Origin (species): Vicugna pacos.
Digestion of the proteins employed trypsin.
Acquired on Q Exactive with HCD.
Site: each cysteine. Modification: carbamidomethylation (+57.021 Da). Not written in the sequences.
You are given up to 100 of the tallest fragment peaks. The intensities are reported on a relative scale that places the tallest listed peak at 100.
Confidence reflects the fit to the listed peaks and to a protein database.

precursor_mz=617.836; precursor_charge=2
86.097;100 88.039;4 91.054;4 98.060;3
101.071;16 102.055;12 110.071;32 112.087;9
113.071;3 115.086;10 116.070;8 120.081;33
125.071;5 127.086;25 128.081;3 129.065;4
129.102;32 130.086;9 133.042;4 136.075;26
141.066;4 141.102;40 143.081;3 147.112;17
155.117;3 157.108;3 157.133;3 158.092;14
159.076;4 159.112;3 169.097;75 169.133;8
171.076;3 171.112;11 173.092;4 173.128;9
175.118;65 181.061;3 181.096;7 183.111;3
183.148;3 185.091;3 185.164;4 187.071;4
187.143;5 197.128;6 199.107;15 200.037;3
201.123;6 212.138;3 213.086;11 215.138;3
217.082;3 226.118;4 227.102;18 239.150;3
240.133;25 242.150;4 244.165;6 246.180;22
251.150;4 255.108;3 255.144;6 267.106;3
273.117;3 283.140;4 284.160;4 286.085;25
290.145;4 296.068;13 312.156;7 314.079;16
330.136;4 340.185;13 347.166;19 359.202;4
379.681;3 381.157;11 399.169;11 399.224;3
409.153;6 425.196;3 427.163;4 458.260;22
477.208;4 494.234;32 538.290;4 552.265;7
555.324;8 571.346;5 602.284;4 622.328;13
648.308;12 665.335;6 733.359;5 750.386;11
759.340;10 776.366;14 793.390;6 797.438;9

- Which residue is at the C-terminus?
  Lysine, K.

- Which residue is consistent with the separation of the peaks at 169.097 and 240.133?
  Spacing 71.036 -> alanine (A), residue mass 71.037.

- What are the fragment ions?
  86.097 (imm L/I), 88.039 (imm D), 102.055 (imm E), 129.102 (y1-18), 130.086 (y1-17), 141.102 (a2), 147.112 (y1), 169.097 (b2), 212.138 (a3), 240.133 (b3), 246.180 (y2), 312.156 (int(PDV)), 340.185 (int(PEL)), 399.224 (y7^2), 458.260 (y4), 538.290 (int(PTPEL)), 552.265 (int(PELPD)), 571.346 (y5), 797.438 (y7)

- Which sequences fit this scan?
  PAAPTPELPDVK [high]

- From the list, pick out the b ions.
  b2 and b3.

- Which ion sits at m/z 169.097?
  You are looking at b2 at m/z 169.097, which corresponds to the first 2 residues (PA), charge 1+.

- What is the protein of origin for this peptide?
  Vitamin D-binding protein (GC, A0ABM5E801), residues 272 to 283.